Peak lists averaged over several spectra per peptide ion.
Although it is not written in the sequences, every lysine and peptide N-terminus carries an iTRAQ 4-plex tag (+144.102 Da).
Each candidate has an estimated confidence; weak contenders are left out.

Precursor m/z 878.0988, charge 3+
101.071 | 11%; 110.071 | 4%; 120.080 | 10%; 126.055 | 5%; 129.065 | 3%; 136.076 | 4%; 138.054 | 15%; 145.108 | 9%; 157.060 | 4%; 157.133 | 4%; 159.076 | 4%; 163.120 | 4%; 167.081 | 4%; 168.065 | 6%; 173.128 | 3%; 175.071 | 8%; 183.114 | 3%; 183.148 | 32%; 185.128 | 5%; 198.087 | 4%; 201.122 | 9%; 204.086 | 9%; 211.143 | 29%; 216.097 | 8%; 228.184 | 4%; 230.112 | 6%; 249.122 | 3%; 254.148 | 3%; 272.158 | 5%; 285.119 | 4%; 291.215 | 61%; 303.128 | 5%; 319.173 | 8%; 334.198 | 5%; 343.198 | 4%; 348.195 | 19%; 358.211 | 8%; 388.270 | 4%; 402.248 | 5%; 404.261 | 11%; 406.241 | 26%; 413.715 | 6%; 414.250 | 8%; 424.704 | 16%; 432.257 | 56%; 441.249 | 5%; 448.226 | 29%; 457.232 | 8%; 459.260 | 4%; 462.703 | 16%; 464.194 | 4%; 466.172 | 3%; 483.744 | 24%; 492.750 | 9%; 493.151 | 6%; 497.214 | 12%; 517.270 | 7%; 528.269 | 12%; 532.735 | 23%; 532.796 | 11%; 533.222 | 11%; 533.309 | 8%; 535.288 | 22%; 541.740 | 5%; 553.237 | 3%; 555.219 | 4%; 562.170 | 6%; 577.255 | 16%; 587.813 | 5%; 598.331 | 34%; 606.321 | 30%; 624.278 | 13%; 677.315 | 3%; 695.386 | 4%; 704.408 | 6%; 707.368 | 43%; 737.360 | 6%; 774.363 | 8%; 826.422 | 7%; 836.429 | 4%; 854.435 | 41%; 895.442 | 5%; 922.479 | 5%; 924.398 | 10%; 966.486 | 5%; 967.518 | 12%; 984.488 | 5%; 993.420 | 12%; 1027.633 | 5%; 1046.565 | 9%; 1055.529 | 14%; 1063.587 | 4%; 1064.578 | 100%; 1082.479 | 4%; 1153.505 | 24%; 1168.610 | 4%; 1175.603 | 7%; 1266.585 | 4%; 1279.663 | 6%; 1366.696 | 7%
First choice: SSLPS(+79.97)PMSAALSSQPLFTAEDK
Chance of being right: 99%
PTMs: phosphorylation on S5 | Molecular formula: C106[13C]6H183N26[15N]2O40PS | Calculated monoisotopic mass: 2631.2747 Da | Explained intensity: 68% | Protein match: Eukaryotic translation initiation factor 4 gamma 3 (Eif4g3, Q80XI3) | Protein's organism: Mus musculus
Ions assigned: [(101.071, "imm(Q)"), (120.080, "imm(F)"), (145.108, "intact tag"), (157.060, "int(SS-H2O)"), (157.133, "int(AL-CO)"), (159.076, "int(SA)"), (173.128, "int(SL-CO)"), (175.071, "int(SS)"), (183.114, "int(SL-H2O)"), (183.148, "int(LP-CO)"), (185.128, "int(AL)"), (198.087, "int(SQ-H2O)"), (201.122, "int(SL)"), (211.143, "int(LP)"), (216.097, "int(SQ)"), (230.112, "int(SAA)"), (249.122, "int(FT)"), (254.148, "int(ALS-H2O)"), (272.158, "int(ALS)"), (285.119, "int(SSQ-H2O)"), (291.215, "y1"), (303.128, "int(SSQ)"), (319.173, "b2"), (343.198, "int(SAAL)"), (358.211, "int(PLF)"), (404.261, "a3"), (406.241, "y2"), (414.250, "b3-H2O"), (432.257, "b3"), (459.260, "int(PLFT)"), (493.151, "int(PS(+79.97)PM)"), (517.270, "y3-H2O"), (532.796, "y8++"), (535.288, "y3"), (587.813, "y9-H2O++"), (598.331, "b5-H3PO4"), (606.321, "y4"), (695.386, "b6-H3PO4"), (707.368, "y5"), (826.422, "b7-H3PO4"), (836.429, "y6-H2O"), (854.435, "y6"), (924.398, "b7"), (967.518, "y7"), (984.488, "b9-H3PO4"), (993.420, "b8-H2O"), (1046.565, "y8-H2O"), (1055.529, "b10-H3PO4"), (1064.578, "y8"), (1082.479, "b9"), (1153.505, "b10"), (1168.610, "b11-H3PO4"), (1175.603, "y9-NH3"), (1266.585, "b11"), (1279.663, "y10"), (1366.696, "y11")]

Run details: The origin of the sample is Mus musculus. Fragmentation used: HCD.